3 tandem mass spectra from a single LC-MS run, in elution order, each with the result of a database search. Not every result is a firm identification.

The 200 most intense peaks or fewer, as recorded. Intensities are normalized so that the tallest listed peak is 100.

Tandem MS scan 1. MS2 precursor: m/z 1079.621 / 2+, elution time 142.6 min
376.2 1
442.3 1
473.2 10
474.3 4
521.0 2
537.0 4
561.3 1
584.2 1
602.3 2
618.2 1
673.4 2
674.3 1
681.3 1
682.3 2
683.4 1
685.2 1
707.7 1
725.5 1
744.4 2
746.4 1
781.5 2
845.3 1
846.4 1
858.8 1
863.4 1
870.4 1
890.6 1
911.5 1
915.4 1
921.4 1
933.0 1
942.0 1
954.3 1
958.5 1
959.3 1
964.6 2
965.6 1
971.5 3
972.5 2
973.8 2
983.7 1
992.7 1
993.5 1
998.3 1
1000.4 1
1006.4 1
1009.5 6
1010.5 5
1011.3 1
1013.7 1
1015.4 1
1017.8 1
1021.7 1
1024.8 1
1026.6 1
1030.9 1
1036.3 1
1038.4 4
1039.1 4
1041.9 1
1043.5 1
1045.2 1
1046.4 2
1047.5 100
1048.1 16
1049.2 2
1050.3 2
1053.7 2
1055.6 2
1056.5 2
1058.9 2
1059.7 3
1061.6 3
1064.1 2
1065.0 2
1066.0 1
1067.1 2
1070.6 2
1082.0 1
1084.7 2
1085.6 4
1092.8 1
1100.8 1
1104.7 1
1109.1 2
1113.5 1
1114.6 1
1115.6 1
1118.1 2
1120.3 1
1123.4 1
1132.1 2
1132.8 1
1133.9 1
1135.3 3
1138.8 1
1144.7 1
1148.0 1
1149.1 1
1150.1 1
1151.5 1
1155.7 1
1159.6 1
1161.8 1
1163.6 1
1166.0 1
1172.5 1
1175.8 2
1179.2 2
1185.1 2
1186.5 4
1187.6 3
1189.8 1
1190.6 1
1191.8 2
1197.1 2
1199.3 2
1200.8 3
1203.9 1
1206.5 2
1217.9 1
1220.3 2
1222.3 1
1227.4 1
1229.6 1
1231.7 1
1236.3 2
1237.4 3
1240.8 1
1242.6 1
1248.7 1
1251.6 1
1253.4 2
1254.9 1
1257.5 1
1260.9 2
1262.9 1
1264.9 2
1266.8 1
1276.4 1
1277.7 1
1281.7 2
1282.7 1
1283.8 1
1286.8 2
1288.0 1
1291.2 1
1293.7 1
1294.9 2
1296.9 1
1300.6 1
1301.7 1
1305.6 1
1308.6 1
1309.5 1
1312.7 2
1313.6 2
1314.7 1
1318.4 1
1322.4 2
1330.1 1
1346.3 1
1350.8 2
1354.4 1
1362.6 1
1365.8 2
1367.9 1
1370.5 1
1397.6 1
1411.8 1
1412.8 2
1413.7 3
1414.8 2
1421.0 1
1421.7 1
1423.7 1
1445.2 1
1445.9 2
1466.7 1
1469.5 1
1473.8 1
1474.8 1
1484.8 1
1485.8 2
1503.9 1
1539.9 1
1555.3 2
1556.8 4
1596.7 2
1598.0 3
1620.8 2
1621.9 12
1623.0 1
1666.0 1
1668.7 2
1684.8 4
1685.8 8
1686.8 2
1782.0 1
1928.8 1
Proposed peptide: (+229.16)-M(+15.99)IAGQVLDIN(+0.98)LAAEPK(+229.16)
How sure: possible, 55%
Competing matches: (+229.16)-M(+15.99)IAGQVLDINLAAEPK(+229.16) at M+1 (unlikely, 10%); anything else (unlikely, 35%)
Interpreted peaks for the leading candidate:
y2: 473.2
y2 M+1: 474.3
y3: 602.3
y7: 972.5
b8-H2O: 1055.6
y8: 1085.6
b9: 1186.5
b9 M+1: 1187.6
y10: 1313.6
y10 M+1: 1314.7
y11: 1412.8
b12: 1485.8
b13: 1556.8
b14: 1685.8
b14 M+1: 1686.8

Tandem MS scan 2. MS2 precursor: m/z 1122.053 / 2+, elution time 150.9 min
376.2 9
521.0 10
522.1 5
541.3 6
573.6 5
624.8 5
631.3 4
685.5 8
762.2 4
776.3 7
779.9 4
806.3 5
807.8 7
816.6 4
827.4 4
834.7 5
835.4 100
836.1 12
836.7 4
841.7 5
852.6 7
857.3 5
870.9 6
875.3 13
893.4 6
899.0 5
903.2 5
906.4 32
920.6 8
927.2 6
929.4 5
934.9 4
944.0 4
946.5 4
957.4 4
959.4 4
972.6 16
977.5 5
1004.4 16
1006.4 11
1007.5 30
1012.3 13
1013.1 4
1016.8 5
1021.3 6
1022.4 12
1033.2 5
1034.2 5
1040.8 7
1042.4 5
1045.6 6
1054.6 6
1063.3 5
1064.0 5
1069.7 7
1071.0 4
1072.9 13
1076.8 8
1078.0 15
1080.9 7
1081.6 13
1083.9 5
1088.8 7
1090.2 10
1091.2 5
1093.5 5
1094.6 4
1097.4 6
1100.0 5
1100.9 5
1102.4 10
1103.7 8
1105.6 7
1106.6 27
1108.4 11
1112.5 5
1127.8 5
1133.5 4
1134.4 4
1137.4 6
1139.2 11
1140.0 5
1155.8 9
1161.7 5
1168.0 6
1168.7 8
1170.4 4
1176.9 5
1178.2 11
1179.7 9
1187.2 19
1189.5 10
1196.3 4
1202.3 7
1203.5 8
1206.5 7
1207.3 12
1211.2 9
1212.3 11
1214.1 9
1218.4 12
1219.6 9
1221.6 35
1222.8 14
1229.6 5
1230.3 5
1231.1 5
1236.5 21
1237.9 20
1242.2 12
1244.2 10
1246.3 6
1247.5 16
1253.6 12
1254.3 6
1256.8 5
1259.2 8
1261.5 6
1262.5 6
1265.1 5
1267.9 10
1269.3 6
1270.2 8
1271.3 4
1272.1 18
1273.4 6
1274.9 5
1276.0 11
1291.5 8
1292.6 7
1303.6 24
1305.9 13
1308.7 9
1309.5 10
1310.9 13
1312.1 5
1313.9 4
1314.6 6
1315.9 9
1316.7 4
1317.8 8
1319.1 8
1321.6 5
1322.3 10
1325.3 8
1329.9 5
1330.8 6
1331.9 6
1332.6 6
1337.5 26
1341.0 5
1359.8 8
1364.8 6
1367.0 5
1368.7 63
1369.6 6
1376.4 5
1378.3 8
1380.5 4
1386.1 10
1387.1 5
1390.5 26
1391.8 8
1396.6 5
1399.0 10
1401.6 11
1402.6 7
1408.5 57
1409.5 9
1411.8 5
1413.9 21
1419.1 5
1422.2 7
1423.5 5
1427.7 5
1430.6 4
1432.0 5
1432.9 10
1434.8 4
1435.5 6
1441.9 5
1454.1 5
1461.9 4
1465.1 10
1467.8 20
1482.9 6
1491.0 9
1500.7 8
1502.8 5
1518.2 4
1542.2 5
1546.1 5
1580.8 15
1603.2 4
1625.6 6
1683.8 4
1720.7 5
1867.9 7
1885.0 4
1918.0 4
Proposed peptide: GADC(+57.02)C(+57.02)VLVFDVTAPNTFK(+229.16)
How sure: confident, 99%
Explained intensity: 32%
Protein: Ras-related protein Rab-7a (RAB7A, P51149)
Residues: 80-97
Residues whose order the peaks leave open: G1-C4, C5-V6, P14-T16
Interpreted peaks:
y1: 376.2
b7: 776.3
y5: 835.4
b8-H2O: 857.3
b8: 875.3
y6: 906.4
y14^2: 920.6
b9-H2O: 1004.4
y7: 1007.5
b9: 1022.4
y8: 1106.6
b10: 1137.4
b11-H2O: 1218.4
y9: 1221.6
y9 M+1: 1222.8
b11: 1236.5
a12: 1309.5
b12: 1337.5
y10: 1368.7
y10 M+1: 1369.6
b13-H2O: 1390.5
b13: 1408.5
b13 M+1: 1409.5
y11: 1467.8
y12: 1580.8
b16: 1720.7

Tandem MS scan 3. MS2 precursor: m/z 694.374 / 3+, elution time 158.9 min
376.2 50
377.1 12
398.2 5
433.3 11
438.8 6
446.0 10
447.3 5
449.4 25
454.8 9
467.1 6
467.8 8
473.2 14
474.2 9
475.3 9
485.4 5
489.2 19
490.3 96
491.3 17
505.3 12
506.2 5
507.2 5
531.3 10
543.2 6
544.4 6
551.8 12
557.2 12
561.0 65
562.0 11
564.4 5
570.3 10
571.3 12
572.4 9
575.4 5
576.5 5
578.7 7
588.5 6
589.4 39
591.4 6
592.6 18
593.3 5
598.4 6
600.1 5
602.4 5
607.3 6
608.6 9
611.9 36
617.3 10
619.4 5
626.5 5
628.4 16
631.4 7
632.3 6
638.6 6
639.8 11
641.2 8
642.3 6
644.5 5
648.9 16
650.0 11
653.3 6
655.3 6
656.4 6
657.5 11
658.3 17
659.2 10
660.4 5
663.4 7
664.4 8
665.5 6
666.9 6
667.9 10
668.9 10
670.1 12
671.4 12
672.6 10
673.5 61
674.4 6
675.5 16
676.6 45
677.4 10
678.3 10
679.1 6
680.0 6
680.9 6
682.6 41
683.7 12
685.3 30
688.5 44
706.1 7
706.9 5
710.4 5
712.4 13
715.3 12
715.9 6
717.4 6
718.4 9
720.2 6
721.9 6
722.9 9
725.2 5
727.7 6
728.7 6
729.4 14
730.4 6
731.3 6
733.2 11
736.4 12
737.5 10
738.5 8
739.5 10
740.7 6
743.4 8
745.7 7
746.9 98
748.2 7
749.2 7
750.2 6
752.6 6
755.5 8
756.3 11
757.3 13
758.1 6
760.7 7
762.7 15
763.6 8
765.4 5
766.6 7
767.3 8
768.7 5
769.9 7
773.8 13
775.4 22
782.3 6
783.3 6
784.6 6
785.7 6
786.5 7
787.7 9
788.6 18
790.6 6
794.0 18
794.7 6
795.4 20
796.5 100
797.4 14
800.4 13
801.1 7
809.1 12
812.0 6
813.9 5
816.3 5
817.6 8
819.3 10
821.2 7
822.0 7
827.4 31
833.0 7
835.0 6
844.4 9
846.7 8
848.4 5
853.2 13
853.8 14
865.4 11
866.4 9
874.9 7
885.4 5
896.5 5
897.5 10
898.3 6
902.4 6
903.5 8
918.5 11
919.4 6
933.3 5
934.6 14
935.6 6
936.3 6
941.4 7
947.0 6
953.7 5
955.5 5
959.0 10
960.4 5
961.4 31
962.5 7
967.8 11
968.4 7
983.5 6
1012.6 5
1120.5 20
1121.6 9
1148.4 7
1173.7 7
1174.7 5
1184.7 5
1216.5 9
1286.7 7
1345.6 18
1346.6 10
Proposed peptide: LPNGVFTPDFQEFVNK(+229.16)
How sure: probable, 90%
Explained intensity: 28%
Protein: Dual specificity mitogen-activated protein kinase kinase 2 (MAP2K2, P36507)
Residues: 333-348
Residues whose order the peaks leave open: L1-T7, P8-D9, F10-Q11
Interpreted peaks:
y1: 376.2
y1 M+1: 377.1
y2: 490.3
y2 M+1: 491.3
y3: 589.4
b6 or y8^2: 628.4
b12^2: 673.5
y9^2: 676.6
parent-H2O^3: 688.5
y4-H2O or y10-H2O^2: 718.4
b7: 729.4
b7 M+1: 730.4
y4: 736.4
b13^2: 746.9
b14^2: 796.5
y5: 865.4
b9: 941.4
b11: 1216.5
b12: 1345.6
b12 M+1: 1346.6

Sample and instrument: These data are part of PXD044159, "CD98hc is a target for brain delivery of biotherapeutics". The origin of the sample is Homo sapiens. The study engineers an Fc-based transport vehicle binding CD98hc (SLC3A2) to carry antibodies across the blood-brain barrier, and characterises its kinetics and biodistribution in knock-in mice and cynomolgus monkeys. These runs are TMT-multiplexed proteomics of isolated brain vessels (capillaries), likely used to profile membrane transporter targets such as CD98hc at the blood-brain barrier. The runs are two TMT sets, each split into 8 high-pH fractions. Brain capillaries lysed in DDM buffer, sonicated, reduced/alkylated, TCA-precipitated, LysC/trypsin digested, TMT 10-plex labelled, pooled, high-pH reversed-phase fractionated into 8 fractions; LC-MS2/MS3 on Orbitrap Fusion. Proteins were proteolysed with trypsin. Instrument and fragmentation method: Orbitrap Fusion, CID. Fragment m/z values are accurate only to about 0.5.